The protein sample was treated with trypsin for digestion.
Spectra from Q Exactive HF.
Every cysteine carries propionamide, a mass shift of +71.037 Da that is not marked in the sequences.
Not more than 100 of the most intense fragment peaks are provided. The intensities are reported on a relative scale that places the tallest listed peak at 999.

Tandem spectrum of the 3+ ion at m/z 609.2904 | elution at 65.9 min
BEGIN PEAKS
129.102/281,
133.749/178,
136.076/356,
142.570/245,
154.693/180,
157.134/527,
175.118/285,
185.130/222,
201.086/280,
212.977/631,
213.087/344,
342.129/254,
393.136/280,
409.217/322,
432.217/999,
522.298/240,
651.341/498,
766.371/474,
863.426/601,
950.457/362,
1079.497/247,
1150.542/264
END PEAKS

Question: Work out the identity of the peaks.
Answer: [(175.118, "y1+ +R"), (409.217, "y3+ +SF"), (522.298, "y4+ +L"), (651.341, "y5+ +E"), (766.371, "y6+ +D"), (863.426, "y7+ +P"), (432.217, "y7++"), (950.457, "y8+ +S"), (1079.497, "y9+ +E"), (1150.542, "y10+ +A"), (185.130, "b2+ +AL"), (157.134, "a2+"), (201.086, "int AE"), (213.087, "int PD"), (342.129, "int PDE"), (136.076, "imm. Y")]

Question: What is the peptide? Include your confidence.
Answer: ALYDNVAESPDELSFR, probability 0.99

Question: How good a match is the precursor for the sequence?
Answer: The m/z calculates to 609.2916, so the error is -2.0 ppm.

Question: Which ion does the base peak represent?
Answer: For m/z 432.217, the assignment is y7++: the last 7 residues (PDELSFR), charge 2+.

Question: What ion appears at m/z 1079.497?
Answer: Assignment for m/z 1079.497: y9+, i.e. the last 9 residues (ESPDELSFR), charge 1+.